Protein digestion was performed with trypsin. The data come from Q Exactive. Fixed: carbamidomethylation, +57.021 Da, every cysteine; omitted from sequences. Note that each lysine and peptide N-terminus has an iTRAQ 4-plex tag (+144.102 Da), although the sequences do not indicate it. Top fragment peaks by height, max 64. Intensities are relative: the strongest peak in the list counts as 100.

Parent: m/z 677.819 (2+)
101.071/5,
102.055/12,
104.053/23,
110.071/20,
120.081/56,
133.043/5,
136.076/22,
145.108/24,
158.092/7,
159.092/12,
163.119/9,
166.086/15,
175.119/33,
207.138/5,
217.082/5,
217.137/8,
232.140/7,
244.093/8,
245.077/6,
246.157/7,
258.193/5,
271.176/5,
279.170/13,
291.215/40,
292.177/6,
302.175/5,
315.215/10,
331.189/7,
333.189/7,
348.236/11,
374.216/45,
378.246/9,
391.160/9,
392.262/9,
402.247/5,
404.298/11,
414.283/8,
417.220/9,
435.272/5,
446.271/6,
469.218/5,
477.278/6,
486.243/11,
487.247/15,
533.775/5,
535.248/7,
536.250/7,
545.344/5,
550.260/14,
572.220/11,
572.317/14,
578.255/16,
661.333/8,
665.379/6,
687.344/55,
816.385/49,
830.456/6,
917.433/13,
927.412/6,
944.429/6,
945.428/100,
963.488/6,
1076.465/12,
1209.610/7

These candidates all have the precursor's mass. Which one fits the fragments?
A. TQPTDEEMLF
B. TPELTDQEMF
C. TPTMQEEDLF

TQPTDEEMLF, candidate A.

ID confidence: 99%
Identified fragments: 166.086 is y1, 279.170 is y2, 246.157 is b1, 374.216 is b2, 572.317 is b4, 687.344 is b5, 816.385 is b6, 945.428 is b7, 1076.465 is b8, 927.412 is b7-H2O, 917.433 is a7, 217.082 is internal TD, 245.077 is internal DE, 572.220 is internal PTDEE, 101.071 is Imm-Q, 102.055 is Imm-E, 104.053 is Imm-M, 120.081 is Imm-F, 145.108 is intact tag